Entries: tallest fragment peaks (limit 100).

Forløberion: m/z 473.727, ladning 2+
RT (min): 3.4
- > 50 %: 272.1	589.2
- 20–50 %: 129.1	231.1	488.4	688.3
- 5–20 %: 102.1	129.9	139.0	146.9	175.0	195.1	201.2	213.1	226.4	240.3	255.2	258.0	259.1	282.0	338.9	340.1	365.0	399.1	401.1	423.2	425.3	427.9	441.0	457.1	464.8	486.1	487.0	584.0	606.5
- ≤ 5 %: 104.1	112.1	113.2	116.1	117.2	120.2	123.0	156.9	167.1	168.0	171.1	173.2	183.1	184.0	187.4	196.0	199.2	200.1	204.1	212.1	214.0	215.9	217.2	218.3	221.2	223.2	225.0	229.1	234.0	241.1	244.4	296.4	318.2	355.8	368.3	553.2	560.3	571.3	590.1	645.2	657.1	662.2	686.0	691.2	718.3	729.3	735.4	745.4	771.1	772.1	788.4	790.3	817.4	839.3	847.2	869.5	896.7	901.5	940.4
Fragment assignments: y1 (175.0) | y2 (272.1) | y3 (401.1) | y4 (488.4) | y5 (589.2) | y6 (688.3) | b2 (259.1) | y2-NH3 (255.2) | y5-H2O (571.3) | b4-H2O (441.0) | a1 (102.1) | a2 (231.1) | prec-H2O(2+) (464.8) | y5+i (590.1)
Rank 1: EEVTSEPR (99%)
Calculated mass: 945.4403 Da; Bonds covered: 6 of 7; Precursor neutral mass: 945.439 Da; Residues whose order the peaks leave open: none

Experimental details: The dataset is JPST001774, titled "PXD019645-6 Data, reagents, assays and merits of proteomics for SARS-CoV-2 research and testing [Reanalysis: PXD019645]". Digestion protease: trypsin. Spectra from Orbitrap Fusion Lumos. Fragment masses are of low resolution, good to about 0.5 m/z.